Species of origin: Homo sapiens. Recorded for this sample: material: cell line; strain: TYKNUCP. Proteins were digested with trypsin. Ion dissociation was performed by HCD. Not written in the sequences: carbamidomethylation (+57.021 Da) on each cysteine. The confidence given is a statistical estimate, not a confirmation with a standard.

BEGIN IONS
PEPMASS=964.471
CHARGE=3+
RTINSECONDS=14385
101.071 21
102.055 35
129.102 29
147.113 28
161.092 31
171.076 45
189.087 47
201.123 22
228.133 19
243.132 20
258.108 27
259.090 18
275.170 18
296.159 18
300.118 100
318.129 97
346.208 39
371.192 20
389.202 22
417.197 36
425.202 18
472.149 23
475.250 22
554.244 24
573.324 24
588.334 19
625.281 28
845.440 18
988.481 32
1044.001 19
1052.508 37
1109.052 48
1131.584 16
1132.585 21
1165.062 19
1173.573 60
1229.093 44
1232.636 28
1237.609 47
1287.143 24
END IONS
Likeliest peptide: TSEVQELQNDLDRETSSLQELEAQK with an M+1 precursor
Probability correct: 90%
Monoisotopic mass: 2889.3840 Da
Explained intensity: 84%
Bond coverage: 14 of 24
Observed mass: 2890.391 Da (M+1 peak)
Peak identities: imm. Q at 101.071, imm. E at 102.055, y(1)-18 at 129.102, y(1) at 147.113, a(2) at 161.092, b(2)-18 at 171.076, b(2) at 189.087, int. SL at 201.123, int. VQ at 228.133, int. EL at 243.132, int. QE at 258.108, y(2) at 275.170, b(3)-18 at 300.118, b(3) at 318.129, y(3) at 346.208, int. QEL at 371.192, a(4) at 389.202, b(4) at 417.197, y(4) at 475.250, y(5) at 588.334, y(7) at 845.440, y(17)^2 at 988.481, y(18)-17^2 at 1044.001, y(18)^2 at 1052.508, y(19)^2 at 1109.052, y(10) at 1132.585, y(20)-17^2 at 1165.062, y(20)^2 at 1173.573, y(21)-17^2 at 1229.093, y(21)^2 at 1237.609, y(22)^2 at 1287.143